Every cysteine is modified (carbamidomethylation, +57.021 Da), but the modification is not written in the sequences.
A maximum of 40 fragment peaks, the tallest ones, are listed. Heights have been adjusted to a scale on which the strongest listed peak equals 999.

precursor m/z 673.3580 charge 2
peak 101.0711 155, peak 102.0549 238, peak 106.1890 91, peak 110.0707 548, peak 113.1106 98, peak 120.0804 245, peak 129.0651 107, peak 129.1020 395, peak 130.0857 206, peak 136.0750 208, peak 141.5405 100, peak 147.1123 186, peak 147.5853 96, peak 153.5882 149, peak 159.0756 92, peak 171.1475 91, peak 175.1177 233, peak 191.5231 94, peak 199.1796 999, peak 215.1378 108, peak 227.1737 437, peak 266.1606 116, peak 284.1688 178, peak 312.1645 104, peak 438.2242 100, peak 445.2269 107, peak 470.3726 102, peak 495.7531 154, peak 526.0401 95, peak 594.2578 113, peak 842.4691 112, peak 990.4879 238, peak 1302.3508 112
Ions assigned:
| m/z | ion |
|---|---|
| 147.1123 | y1 |
| 284.1688 | y2 |
| 990.4879 | y8 |
| 495.7531 | y8(2+) |
| 227.1737 | b2 |
| 129.1020 | y1-H2O |
| 130.0857 | y1-NH3 |
| 266.1606 | y2-H2O |
| 438.2242 | y7-H2O(2+) |
| 199.1796 | a2 |
| 102.0549 | Imm-E |
| 110.0707 | Imm-H |
| 120.0804 | Imm-F |
| 136.0750 | Imm-Y |
Interpretation: IIEPEGYFLHK
Estimated probability: 90%
Also possible: none found
Molecular formula: C65H96N14O17
Theoretical neutral mass: 1344.7078 Da
Precursor error: -4.7 ppm
Share of listed intensity explained: 66%
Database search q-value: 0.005
Organism: Nitrospira moscoviensis
Measured neutral mass: 1344.701 Da

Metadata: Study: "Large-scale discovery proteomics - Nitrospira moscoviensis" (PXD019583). Organism(s): Nitrospira moscoviensis. Soluble proteins: bead/sonication lysis, TCA precipitation, urea, DTT/IAM, trypsin, high pH RP fractionation (8 fractions). Membranes: French press, ultracentrifugation, DDM solubilisation, LysC/trypsin/chymotrypsin digests, Oasis HLB. Nano-LC DDA on Q Exactive Plus, duplicate injections. Sample conditions: run type: fraction series; strain: M-1; genome: NZ_CP011801.1; material: cells; medium: NOB mineral salts medium with nitrite; setting: membrane bioreactor, steady state; extract: soluble protein fraction, high pH reversed-phase fractionated; fraction: high pH fraction 5. Proteins were subjected to digestion with trypsin.